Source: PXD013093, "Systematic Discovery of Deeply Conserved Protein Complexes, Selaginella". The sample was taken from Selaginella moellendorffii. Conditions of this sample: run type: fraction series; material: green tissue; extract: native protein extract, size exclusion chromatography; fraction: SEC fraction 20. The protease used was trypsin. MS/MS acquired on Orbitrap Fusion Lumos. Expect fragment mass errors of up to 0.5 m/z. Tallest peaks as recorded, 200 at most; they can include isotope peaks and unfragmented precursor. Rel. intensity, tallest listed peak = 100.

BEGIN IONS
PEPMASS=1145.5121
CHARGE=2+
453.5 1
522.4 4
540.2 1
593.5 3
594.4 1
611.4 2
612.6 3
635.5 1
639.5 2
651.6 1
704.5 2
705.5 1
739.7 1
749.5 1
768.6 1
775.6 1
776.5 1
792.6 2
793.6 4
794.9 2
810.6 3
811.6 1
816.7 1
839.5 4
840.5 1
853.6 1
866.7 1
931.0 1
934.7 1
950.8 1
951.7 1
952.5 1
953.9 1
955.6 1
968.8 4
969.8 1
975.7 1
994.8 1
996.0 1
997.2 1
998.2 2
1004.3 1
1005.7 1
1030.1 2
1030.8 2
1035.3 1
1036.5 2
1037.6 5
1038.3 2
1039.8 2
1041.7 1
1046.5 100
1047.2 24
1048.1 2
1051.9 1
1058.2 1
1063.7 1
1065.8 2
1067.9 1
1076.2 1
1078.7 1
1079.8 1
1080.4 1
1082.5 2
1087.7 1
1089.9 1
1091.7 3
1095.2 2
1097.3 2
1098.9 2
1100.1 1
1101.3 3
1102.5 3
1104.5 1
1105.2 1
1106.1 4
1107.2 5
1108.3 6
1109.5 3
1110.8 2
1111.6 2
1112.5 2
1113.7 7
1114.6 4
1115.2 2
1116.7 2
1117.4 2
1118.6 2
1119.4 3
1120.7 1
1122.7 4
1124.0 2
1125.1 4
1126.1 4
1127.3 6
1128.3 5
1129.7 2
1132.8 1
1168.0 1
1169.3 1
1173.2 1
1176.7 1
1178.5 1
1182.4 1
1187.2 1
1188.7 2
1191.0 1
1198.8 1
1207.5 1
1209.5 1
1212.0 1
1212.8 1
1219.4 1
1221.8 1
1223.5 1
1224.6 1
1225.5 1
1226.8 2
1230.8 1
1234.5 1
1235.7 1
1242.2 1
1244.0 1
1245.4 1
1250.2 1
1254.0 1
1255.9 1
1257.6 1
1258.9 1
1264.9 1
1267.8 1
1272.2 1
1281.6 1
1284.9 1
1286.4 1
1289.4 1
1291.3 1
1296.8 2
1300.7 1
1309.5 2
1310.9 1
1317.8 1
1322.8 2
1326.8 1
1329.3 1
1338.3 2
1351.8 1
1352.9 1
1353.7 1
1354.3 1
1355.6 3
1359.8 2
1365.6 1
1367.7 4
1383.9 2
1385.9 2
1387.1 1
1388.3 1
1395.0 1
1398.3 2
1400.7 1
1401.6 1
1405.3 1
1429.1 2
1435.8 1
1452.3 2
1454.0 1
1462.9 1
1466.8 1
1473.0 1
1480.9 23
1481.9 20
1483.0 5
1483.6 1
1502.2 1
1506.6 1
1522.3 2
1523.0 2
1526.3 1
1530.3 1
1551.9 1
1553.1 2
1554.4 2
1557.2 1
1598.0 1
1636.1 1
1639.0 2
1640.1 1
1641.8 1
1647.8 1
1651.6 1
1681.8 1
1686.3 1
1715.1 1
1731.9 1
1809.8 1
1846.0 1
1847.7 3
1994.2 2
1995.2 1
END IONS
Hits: {"QAPPSGGGSAPGGETAEAEYDDVK": 0.90}
Calculated monoisotopic mass: 2289.0033 Da
Explained intensity: 34%
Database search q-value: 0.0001
Precursor neutral mass: 2289.010 Da
Stretches of unproven order: Q1-A2, P3-A10, P11-A16, E19-K24
Matched peaks:
793.6: b10-NH3
810.6: b10
811.6: b10 13C
839.5: y7
840.5: y7 13C
968.8: y8
969.8: y8 13C
1046.5: y22++
1480.9: y14
1481.9: y14 13C
1523.0: b18